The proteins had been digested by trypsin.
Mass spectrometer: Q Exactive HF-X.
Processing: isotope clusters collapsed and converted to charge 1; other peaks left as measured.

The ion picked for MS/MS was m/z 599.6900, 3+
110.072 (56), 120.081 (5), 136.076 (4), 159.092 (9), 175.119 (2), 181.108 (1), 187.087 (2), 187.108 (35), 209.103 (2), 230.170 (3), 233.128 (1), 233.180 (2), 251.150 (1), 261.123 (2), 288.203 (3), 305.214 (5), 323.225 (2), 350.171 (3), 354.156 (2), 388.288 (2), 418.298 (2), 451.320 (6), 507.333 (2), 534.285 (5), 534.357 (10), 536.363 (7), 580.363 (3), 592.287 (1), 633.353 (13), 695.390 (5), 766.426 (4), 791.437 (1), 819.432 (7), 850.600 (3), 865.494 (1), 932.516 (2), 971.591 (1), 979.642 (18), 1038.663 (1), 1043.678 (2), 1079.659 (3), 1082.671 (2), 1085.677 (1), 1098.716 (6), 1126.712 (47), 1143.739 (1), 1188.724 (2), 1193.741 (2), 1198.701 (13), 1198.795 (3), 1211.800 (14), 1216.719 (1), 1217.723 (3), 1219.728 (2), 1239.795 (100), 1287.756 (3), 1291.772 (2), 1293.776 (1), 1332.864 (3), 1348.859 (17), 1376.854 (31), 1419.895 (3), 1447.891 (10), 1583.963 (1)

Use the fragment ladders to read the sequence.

A precursor at m/z 599.6900 with charge 3+ means a neutral mass of 1796.048 Da.

b ladder, starting at 1.007 for a proton, read from the N-terminus:
b1 418.298: +417.291 = L/I with the terminal +304.21
b2 850.600: +432.302 = K(+304.21)
b3 979.642: +129.042 = E
b4 1126.712: +147.070 = F
b5 1239.795: +113.083 = L/I
b6 1376.854: +137.059 = H
b7 1447.891: +71.037 = A
Last b -> MH+ - H2O (whole peptide): 331.15 = an unresolved gap

That gives [TMTpro]-LK[TMTpro]EFLHA[gap 331.15]; these steps do not settle the rest. Mass does not tell L from I, so L stands for either.

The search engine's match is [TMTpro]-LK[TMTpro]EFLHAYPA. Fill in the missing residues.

YPA accounts for the 331.15 gap (calc. 331.153).
The peptide's calculated mass is 1796.048 Da.

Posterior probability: 99%
Fragment annotation:
110.072 imm H
120.081 imm F
136.076 imm Y
181.108 internal HA-CO
187.108 y2
209.103 internal HA
233.128 internal YP-CO
251.150 internal LH
261.123 internal YP
305.214 tag ion
350.171 y3
418.298 b1
850.600 b2
979.642 b3
1098.716 a4
1126.712 b4
1211.800 a5
1239.795 b5
1348.859 a6
1376.854 b6
1419.895 a7
1447.891 b7